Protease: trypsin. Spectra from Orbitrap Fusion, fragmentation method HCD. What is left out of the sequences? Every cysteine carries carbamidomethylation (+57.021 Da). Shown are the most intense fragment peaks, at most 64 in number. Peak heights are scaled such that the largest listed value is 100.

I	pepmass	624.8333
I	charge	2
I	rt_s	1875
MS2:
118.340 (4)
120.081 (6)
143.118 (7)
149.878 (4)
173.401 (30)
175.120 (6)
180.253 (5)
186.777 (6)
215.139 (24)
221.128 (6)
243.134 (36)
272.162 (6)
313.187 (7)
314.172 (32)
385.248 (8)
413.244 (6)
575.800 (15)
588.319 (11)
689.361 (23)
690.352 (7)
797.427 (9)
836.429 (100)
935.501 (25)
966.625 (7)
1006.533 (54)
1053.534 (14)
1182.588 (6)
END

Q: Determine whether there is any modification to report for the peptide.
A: Yes, record deamidation on Q2.

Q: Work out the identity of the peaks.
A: 175.12 y1 +R, 588.32 y5, 689.36 y6 +T, 836.43 y7 +F, 935.50 y8 +V, 1006.53 y9 +A, 243.13 b2 +LQ(deam), 314.17 b3 +A, 413.24 b4 +V, 215.14 a2, 385.25 a4, 120.08 F immonium

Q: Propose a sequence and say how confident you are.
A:
* LQ(deam)AVFTNDLAR - 95%

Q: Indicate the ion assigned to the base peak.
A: It is y7 at m/z 836.429: the last 7 residues (FTNDLAR), charge 1+.